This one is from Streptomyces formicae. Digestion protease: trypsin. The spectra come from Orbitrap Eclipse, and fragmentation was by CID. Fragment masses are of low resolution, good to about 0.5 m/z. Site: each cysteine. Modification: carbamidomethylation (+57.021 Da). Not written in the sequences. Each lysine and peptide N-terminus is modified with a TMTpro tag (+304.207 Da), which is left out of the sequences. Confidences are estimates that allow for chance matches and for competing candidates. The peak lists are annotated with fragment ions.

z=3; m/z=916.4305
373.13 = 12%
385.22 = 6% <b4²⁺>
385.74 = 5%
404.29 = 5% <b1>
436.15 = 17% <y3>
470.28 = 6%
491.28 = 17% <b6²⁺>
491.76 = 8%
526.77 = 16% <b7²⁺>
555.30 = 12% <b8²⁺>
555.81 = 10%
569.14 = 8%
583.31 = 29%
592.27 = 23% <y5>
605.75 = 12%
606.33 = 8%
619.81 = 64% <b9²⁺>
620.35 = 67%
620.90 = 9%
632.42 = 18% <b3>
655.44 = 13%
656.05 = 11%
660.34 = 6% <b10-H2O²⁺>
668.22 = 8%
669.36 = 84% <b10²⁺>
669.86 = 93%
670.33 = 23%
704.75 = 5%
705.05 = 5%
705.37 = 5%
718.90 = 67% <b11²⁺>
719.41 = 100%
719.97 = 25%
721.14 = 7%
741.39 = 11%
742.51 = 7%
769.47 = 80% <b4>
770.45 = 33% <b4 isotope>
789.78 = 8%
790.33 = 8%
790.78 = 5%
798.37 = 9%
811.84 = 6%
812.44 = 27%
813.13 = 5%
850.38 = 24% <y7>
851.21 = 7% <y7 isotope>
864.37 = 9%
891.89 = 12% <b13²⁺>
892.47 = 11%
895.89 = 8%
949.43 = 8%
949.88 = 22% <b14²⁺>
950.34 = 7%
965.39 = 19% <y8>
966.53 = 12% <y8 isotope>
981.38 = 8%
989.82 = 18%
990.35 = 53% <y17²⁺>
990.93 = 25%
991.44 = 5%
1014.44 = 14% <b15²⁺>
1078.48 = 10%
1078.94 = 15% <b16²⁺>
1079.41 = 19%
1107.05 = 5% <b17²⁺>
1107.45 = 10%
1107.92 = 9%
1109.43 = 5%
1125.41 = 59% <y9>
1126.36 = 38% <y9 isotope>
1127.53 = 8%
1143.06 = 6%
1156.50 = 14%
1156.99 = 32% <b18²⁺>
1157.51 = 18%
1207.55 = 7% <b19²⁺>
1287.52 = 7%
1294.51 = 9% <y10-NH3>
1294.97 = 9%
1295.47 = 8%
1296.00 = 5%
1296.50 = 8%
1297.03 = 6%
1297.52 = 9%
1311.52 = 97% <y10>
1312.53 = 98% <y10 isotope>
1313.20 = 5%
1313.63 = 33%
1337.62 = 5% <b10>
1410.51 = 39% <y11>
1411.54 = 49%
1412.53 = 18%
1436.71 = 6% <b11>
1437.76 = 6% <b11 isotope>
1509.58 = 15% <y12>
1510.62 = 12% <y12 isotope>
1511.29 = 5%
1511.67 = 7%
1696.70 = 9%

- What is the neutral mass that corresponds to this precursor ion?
  The neutral mass is 2746.270 Da, from (m/z − 1.00728) × 3.

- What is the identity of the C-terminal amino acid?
  R (arginine).

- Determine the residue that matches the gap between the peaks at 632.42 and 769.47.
  Taking the difference yields 137.05, in agreement with histidine (H), residue mass 137.06.

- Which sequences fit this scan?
  VVEHPDAGEVVWCDEEGVTCR
Chance of being right: 99%

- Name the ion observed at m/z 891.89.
  mz=891.89; ion=b13²⁺; description=the first 13 residues (VVEHPDAGEVVWC), charge 2+

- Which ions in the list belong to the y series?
  y3, y5, y7, y8, y9, y10, y11, y12 and y17.

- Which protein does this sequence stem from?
  B3/B4 tRNA-binding domain-containing protein (KY5_0901c, A0A291Q2H0), residues 153 to 173.

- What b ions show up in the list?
  b1, b3, b4, b6, b7, b8, b9, b10, b11, b13, b14, b15, b16, b17, b18 and b19.